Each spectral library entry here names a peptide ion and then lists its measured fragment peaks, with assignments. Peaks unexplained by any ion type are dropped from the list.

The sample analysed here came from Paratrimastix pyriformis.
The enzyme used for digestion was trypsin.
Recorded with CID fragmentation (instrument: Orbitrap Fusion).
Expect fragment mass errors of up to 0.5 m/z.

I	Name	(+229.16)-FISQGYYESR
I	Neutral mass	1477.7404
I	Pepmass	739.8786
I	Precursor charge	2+
#mz | Rel. Int. | Annotation
262.26 | 250 | y2
349.40 | 76 | a1
377.30 | 293 | b1
462.35 | 66 | a2
490.39 | 183 | b2
577.45 | 107 | b3
705.54 | 75 | b4
717.48 | 58 | y5
730.75 | 999 | prec-H2O(2+)
762.35 | 144 | b5
774.28 | 127 | y6
902.32 | 116 | y7
907.51 | 319 | b6-H2O
925.49 | 214 | b6
989.43 | 400 | y8
990.24 | 55 | y8+i
1088.64 | 120 | b7
1102.68 | 351 | y9
1217.74 | 539 | b8
1304.81 | 75 | b9
//
Probability correct: 99%